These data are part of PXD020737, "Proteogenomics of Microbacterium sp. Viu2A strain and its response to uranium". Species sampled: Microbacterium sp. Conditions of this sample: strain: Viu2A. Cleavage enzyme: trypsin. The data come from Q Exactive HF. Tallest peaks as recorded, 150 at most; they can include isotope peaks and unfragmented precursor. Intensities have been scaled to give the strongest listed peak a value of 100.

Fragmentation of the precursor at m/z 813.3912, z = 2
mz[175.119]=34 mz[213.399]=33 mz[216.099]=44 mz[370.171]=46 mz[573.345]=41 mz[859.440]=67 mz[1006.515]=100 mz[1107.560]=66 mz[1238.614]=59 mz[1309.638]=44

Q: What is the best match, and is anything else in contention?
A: TNTAMTFGNDVLWR (prob. 0.99)

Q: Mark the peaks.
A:
  1006.515 y8
  859.440 y7
  1107.560 y9
  1238.614 y10
  370.171 b4-18
  1309.638 y11
  216.099 b2
  573.345 y4
  175.119 y1